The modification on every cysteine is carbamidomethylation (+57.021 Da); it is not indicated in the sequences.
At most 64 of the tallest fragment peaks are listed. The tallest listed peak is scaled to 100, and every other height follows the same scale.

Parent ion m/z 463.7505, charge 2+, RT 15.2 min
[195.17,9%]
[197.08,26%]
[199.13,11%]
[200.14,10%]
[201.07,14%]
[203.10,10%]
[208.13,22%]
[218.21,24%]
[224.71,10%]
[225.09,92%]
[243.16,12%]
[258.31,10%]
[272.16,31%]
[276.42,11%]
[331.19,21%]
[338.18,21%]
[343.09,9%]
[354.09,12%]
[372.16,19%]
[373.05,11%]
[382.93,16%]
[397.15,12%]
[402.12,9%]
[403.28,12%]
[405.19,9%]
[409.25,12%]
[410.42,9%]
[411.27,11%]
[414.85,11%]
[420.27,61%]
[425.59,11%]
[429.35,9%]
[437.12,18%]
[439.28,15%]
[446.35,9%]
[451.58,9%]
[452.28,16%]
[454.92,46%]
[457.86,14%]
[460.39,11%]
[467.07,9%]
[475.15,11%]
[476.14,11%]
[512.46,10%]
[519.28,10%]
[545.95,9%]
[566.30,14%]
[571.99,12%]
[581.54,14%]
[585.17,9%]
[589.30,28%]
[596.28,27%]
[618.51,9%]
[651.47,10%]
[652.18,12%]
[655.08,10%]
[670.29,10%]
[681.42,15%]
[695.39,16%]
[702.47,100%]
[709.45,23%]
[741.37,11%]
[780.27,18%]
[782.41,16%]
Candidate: SHLEELAK (0.99)
Theoretical neutral mass: 925.4869 Da | Share of listed intensity explained: 43% | Bond coverage: 6 of 7 | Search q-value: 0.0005 | Protein: eIF-2-alpha kinase GCN2 (Eif2ak4, Q9QZ05) | Residues: 108-115 | Precursor neutral mass: 925.486 Da | Residues the ladder does not order: A7-K8
Peak annotations: 218.21 y2, 331.19 y3, 460.39 y4, 589.30 y5, 702.47 y6, 420.27 y7^2+, 225.09 b2, 338.18 b3, 596.28 b5, 709.45 b6, 197.08 a2, 454.92 prec-18^2+

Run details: Sample organism: Mus musculus. Digested with trypsin. Data were collected with HCD fragmentation on Orbitrap Eclipse. Fragment tolerance: 0.5 m/z.